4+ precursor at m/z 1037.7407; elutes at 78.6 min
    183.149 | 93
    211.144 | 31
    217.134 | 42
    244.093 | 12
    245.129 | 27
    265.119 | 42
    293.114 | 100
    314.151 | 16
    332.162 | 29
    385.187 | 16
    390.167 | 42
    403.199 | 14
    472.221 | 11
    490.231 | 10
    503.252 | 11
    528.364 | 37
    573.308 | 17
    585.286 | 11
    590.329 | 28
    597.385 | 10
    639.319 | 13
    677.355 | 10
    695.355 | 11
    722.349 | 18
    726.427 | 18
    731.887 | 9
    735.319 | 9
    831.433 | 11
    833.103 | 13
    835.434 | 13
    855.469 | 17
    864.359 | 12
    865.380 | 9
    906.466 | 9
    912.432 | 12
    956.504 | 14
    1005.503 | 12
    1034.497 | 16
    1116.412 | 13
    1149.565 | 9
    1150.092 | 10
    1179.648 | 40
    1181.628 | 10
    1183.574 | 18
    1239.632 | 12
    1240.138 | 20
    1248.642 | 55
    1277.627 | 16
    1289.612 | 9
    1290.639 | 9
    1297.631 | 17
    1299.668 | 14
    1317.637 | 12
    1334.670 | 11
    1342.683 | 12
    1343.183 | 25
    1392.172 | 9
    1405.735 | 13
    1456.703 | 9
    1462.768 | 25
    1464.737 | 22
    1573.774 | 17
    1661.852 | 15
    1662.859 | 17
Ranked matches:
* YEPIPFSASMNESTPTGITDHIAQGPEPNLEES[Phospho]PKRK | good, 90%
Modifications: phosphorylation on S33
Chemical formula: C177H276N47O64PS
Precursor mass error: +2.2 ppm
Bond coverage: 8 of 36
Protein match: OCIA domain-containing protein 1 (Ociad1, Q9CRD0)
Protein positions: 161-197
Order not fixed by the main ion series: Y1-E2, P5-T14, P15-D20, H21-E27, P28-E32, P34-K37
Fragment ions: b2 293.114, PI-CO internal 183.149, y23-H3PO4^2 1248.642, a2 265.119, PF-CO internal 217.134, b3 390.167, y10-H3PO4 1179.648, y4 528.364, PI internal 211.144, PFS internal 332.162, y10-H3PO4^2 590.329, PF internal 245.129, y13-H3PO4 1462.768, y25-H3PO4^2 isotope 1343.183, y6-H3PO4 726.427, y15-H3PO4 isotope 1662.859, y23^2 1297.631, y7-H3PO4 855.469, y10 1277.627, PFS-H2O internal 314.151, y15-H3PO4 1661.852, y17-H3PO4^2 956.504, PFSA internal 403.199, y12-H3PO4 1405.735, y10^2 639.319, y25-H3PO4^2 1342.683, NE internal 244.093, y17^2 1005.503, b4 503.252, PTGITD internal 585.286, y15-H3PO4^2 831.433, y5 695.355, PFSAS internal 490.231, y5-H2O 677.355, y5-H3PO4 597.385, y13-H3PO4^2 731.887

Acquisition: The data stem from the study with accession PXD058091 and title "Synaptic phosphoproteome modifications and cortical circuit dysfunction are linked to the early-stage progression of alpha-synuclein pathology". Taxon: Mus musculus. Conditions of this sample: strain: C57; material: sensorimotor cortex homogenate; treatment: monomeric alpha-synuclein (control); time: 3 months post-injection; extract: phosphopeptide enrichment (PolyMAC). The digest was prepared with trypsin. Measured on Orbitrap Fusion Lumos (HCD).